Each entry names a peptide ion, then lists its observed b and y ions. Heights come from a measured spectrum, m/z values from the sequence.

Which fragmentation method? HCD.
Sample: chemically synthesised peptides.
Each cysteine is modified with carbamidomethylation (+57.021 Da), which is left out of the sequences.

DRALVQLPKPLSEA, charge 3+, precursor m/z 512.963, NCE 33
219.098 4 y2
272.135 2 b2
278.166 6 b5^2
306.130 6 y3
342.195 16 b6^2
343.172 4 b3
371.211 16 y7^2
398.737 6 b7^2
419.214 1 y4
447.264 2 b8^2
456.257 45 b4
511.311 1 b9^2
516.266 46 y5
555.325 74 b5
559.838 5 b10^2
616.380 5 b11^2
644.361 5 y6
659.896 3 b12^2
683.383 100 b6
711.427 1 y13^2
724.417 8 b13^2
741.414 46 y7
796.468 53 b7
854.498 5 y8
893.520 2 b8
1021.615 6 b9

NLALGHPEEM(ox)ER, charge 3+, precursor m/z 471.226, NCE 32
175.119 11 y1
228.134 16 b2
299.171 6 b3
304.162 3 y2
403.671 26 y6^2
451.197 1 y3
472.201 15 y7^2
500.711 21 y8^2
557.253 21 y9^2
580.240 8 y4
592.772 40 y10^2
649.314 4 y11^2
709.282 9 y5
806.335 100 y6
943.394 2 y7
1000.415 5 y8

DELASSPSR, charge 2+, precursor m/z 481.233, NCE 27
175.119 1 y1
245.077 92 b2
262.151 1 y2
302.656 1 y6^2
358.161 35 b3
359.198 15 y7^2
359.204 15 y3
429.198 9 b4
446.236 18 y4
516.230 2 b5
533.268 80 y5
603.262 1 b6
604.305 100 y6
717.389 49 y7

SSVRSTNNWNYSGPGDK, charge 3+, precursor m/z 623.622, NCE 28
147.113 5 y1
175.071 7 b2
262.140 3 y2
274.140 1 b3
319.161 3 y3
362.169 3 y7^2
366.685 1 b7^2
416.214 18 y4
419.190 1 y8^2
423.707 15 b8^2
430.241 6 b4
473.235 40 y5
512.230 4 y9^2
516.747 13 b9^2
560.267 77 y6
569.252 5 y10^2
573.768 7 b10^2
655.300 14 b11^2
723.331 69 y7
732.363 30 b7
798.363 3 y14^2
837.374 100 y8
846.406 96 b8
847.898 6 y15^2
861.877 4 b16^2
891.414 2 y16^2
1023.453 12 y9
1032.486 11 b9
1146.529 9 b10

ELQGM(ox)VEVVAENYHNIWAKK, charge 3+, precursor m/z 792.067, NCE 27
147.113 13 y1
243.134 12 b2
275.208 6 y2
346.245 5 y3
371.193 11 b3
587.312 7 y9^2
687.352 23 y11^2
736.886 33 y12^2
786.420 56 y13^2
850.941 59 y14^2
900.476 63 y15^2
902.429 6 b8
973.993 19 y16^2
1002.504 100 y17^2
1066.533 29 y18^2
1173.616 6 y9
1373.696 9 y11

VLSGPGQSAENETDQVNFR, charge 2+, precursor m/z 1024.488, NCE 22
175.119 13 y1
213.160 7 b2
300.192 3 b3
322.187 14 y2
357.213 2 b4
436.230 49 y3
454.266 1 b5
511.287 4 b6
535.299 16 y4
639.346 21 b7
663.357 18 y5
726.378 9 b8
778.384 13 y6
797.415 8 b9
846.385 60 y15^2
874.895 64 y16^2
879.432 19 y7
918.411 100 y17^2
926.458 10 b10
974.953 9 y18^2
1008.474 14 y8
1040.501 4 b11
1122.517 19 y9
1169.543 6 b12
1251.560 15 y10
1270.591 4 b13
1322.597 17 y11
1385.618 5 b14
1409.629 32 y12
1513.677 3 b15
1537.688 4 y13
1594.709 3 y14
1612.745 5 b16
1691.762 3 y15
1873.856 1 b18